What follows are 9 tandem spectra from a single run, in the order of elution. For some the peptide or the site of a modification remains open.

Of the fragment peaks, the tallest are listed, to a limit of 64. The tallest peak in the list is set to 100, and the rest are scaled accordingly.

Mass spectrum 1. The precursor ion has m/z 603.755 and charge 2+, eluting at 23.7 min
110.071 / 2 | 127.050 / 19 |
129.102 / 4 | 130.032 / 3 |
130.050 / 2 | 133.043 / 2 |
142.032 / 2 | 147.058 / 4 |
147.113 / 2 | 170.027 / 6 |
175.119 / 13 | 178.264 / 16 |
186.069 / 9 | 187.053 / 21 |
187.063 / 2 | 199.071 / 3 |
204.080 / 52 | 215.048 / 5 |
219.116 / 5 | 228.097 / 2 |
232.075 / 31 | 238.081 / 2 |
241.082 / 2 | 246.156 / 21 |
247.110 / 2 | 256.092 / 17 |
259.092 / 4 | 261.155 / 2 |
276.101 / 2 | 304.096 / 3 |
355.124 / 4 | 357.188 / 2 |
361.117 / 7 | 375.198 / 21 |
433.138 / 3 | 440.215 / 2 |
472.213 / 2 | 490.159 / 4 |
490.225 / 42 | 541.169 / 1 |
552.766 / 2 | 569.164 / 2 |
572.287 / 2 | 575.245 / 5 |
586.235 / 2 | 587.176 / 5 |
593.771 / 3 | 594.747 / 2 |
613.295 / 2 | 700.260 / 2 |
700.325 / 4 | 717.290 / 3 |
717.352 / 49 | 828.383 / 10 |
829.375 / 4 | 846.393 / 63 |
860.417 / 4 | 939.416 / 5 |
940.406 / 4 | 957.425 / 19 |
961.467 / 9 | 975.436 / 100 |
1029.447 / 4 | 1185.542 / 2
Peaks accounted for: 175.119 (y1), 204.080 (a2), 232.075 (b2), 241.082 (EE-H2O internal), 246.156 (y2), 259.092 (EE internal), 276.101 (C(pam)E-CO internal), 304.096 (C(pam)E internal), 357.188 (y3-H2O), 361.117 (b3), 375.198 (y3), 433.138 (C(pam)EE internal), 472.213 (y4-H2O), 490.159 (b4), 490.225 (y4), 575.245 (y9(2+)), 587.176 (b5-NH3), 594.747 (parent-H2O(2+)), 700.260 (b6-NH3), 700.325 (y6-NH3), 717.290 (b6), 717.352 (y6), 828.383 (y7-H2O), 829.375 (y7-NH3), 846.393 (y7), 957.425 (y8-H2O), 975.436 (y8)
Candidates, best first:
1. GC(pam)EENLDEAR 0.90
Intensity explained: 73%

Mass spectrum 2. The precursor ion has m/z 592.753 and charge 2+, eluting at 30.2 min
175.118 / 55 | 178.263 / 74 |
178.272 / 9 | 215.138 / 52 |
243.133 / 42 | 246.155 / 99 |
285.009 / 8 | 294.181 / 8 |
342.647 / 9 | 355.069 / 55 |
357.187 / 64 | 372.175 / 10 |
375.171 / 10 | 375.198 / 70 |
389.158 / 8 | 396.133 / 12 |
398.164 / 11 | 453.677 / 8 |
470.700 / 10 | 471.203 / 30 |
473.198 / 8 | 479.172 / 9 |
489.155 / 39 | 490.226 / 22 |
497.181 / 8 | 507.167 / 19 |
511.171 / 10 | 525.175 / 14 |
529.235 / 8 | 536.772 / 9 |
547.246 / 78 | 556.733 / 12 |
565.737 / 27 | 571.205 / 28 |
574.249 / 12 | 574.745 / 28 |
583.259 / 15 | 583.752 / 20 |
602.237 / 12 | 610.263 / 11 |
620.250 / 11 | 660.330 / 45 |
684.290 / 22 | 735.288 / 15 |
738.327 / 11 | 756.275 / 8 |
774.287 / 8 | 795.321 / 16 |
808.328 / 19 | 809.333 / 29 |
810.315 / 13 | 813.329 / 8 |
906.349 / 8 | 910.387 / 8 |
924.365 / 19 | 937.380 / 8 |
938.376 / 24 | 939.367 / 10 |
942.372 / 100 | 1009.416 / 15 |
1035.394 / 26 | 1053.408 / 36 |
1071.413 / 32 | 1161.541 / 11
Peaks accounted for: 175.118 (y1), 215.138 (a2), 243.133 (b2), 246.155 (y2), 357.187 (y3-H2O), 375.198 (y3), 396.133 (b3), 473.198 (y4-NH3), 490.226 (y4), 497.181 (a4), 507.167 (b4-H2O), 525.175 (b4), 529.235 (y5-H2O), 547.246 (y5), 583.752 (parent-H2O(2+)), 620.250 (b5-H2O), 660.330 (y6), 810.315 (b7), 924.365 (y8-H2O), 942.372 (y8), 1053.408 (y9-H2O), 1071.413 (y9)
Candidates, best first:
1. IEEELGDEAR plus an aluminium ion in place of three protons (+23.958 Da), site not determined 0.90

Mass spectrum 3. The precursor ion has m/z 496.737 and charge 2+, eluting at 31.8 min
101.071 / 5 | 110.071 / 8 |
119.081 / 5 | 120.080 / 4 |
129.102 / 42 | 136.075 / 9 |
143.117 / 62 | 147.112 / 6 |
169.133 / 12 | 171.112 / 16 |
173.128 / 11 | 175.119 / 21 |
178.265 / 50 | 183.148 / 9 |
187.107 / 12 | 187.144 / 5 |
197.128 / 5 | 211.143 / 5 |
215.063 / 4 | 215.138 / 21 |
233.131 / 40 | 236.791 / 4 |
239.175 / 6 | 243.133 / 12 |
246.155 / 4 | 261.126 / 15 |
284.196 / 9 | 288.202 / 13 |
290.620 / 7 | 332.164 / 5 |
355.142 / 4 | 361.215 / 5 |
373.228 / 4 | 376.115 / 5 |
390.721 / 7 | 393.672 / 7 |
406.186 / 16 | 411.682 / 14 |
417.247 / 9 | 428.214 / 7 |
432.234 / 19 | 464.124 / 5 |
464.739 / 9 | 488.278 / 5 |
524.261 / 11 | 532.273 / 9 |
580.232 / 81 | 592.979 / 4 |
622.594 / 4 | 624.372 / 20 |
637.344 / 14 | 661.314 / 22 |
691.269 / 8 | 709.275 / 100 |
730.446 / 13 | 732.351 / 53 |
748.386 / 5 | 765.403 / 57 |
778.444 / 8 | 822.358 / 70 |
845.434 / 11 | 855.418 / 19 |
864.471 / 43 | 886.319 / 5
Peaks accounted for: 143.117 (a2), 171.112 (b2), 175.119 (y1), 246.155 (y2), 284.196 (b3), 290.620 (y4(2+)), 355.142 (y5(2+)), 406.186 (y3), 411.682 (y6(2+)), 464.124 (EC(pam)C(cam) internal), 580.232 (y4), 691.269 (y5-H2O), 709.275 (y5), 822.358 (y6)
Candidates, best first:
1. GLLEC(pam)C(cam)AR 0.90
Intensity explained: 38%

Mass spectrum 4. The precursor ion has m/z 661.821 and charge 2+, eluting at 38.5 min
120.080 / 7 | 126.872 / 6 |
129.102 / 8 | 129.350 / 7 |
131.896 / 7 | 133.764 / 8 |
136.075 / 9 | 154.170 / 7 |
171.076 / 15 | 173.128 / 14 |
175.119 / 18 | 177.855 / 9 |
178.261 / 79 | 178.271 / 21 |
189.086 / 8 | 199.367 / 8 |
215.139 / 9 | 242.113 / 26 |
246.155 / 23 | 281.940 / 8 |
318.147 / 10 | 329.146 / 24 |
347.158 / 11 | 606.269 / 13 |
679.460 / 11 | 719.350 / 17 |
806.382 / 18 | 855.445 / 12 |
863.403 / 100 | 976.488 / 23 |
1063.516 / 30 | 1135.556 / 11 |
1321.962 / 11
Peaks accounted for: no assignments
Candidates, best first: no confident match

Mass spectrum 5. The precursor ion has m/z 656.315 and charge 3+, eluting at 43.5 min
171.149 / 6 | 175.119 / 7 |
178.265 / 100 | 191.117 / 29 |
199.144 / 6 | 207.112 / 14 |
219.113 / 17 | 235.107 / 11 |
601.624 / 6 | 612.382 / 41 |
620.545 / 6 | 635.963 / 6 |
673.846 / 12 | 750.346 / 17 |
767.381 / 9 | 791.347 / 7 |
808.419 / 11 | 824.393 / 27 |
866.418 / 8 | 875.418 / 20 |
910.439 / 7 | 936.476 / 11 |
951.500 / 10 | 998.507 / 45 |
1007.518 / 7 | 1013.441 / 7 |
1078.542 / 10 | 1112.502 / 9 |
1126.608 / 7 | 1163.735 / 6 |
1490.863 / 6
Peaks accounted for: no assignments
Candidates, best first: no confident match

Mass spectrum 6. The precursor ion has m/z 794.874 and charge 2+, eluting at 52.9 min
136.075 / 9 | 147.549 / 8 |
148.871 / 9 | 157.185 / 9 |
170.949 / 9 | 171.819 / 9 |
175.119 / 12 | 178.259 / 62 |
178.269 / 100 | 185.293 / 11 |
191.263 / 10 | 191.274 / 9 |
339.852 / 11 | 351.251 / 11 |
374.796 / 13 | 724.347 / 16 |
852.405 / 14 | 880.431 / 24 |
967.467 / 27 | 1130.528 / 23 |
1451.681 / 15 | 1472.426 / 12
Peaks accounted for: no assignments
Candidates, best first: unknown

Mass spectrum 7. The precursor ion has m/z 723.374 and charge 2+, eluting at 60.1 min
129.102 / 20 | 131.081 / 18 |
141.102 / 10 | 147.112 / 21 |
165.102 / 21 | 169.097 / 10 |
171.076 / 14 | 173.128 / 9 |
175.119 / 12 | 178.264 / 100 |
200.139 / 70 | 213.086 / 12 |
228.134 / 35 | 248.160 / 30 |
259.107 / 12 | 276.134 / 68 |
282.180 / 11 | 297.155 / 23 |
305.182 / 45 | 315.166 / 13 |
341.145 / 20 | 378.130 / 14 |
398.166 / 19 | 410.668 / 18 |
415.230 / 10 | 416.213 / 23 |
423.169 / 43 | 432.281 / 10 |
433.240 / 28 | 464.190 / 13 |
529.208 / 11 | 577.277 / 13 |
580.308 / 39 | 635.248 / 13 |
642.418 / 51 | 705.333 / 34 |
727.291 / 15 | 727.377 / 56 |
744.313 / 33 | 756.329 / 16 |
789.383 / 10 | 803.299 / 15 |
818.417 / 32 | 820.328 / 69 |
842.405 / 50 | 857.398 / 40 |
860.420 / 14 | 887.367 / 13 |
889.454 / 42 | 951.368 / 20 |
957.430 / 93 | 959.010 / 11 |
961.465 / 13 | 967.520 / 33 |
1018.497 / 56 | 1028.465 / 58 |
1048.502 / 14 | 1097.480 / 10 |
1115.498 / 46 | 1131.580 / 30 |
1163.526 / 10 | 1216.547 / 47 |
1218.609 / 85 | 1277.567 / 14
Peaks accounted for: no assignments
Candidates, best first: no reliable match

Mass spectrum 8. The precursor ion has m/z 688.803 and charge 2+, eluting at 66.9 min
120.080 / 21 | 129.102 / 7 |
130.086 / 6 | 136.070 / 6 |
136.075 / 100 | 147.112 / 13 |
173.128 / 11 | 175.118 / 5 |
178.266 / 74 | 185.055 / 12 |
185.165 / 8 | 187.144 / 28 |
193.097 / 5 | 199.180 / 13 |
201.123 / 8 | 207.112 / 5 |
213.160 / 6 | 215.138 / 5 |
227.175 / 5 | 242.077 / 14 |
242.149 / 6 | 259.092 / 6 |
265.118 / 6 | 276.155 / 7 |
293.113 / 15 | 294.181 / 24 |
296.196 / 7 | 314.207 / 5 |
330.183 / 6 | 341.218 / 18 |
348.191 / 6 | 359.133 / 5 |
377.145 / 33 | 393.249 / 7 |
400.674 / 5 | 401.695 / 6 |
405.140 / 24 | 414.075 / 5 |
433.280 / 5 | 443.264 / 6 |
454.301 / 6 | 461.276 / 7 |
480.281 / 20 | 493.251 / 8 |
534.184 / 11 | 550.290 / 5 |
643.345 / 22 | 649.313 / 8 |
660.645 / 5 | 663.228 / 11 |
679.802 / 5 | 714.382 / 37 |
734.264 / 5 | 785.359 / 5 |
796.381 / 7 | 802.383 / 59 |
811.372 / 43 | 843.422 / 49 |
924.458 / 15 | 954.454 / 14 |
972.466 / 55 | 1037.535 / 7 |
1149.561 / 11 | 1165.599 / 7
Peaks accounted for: 120.080 (immonium F), 129.102 (y1-H2O), 130.086 (y1-NH3), 136.075 (immonium Y), 147.112 (y1), 185.055 (b2), 242.077 (b3), 259.092 (EE internal), 265.118 (YE-CO internal), 293.113 (YE internal), 294.181 (y2), 377.145 (a4), 393.249 (y3), 405.140 (b4), 480.281 (y4), 534.184 (b5), 643.345 (y5), 663.228 (b6), 679.802 (parent-H2O(2+)), 714.382 (y6), 734.264 (b7), 843.422 (y7), 954.454 (y8-H2O), 972.466 (y8)
Candidates, best first:
1. SN(-nh3)GYEEAYSVFK 0.75

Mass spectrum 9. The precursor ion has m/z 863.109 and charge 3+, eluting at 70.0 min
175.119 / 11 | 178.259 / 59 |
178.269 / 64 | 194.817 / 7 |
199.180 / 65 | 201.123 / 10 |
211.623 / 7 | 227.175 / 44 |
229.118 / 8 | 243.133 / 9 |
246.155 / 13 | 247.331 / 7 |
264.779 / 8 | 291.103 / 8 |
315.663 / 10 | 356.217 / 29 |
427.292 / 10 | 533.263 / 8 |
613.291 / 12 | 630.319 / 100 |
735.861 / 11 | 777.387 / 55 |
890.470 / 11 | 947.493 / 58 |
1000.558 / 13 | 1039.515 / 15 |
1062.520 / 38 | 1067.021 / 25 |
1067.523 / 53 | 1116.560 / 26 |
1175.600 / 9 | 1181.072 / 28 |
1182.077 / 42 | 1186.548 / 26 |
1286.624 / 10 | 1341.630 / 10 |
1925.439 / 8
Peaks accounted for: 175.119 (y1), 199.180 (a2), 201.123 (EV-CO internal), 227.175 (b2), 229.118 (EV internal), 243.133 (LE internal), 246.155 (y2), 315.663 (y6(2+)), 356.217 (b3), 533.263 (y5), 613.291 (y6-NH3), 630.319 (y6), 777.387 (y7), 890.470 (y8), 947.493 (y9), 1062.520 (y10), 1067.021 (y20(2+)), 1067.523 (y20(2+)+i), 1116.560 (y21(2+)), 1175.600 (y11), 1181.072 (y22(2+))
Candidates, best first:
1. LLEVGSE(me)RPVSC(cam)ALDGLFPASEAR 0.45
2. LLEVGSER(me)PVSC(cam)ALDGLFPASEAR 0.35
These differ only in where the modification sits.

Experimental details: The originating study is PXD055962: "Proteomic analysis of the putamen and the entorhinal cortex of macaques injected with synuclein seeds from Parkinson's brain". Sample conditions: organism: Papio (baboon). Digestion: trypsin. How were the spectra acquired? On Orbitrap Fusion Lumos, using HCD.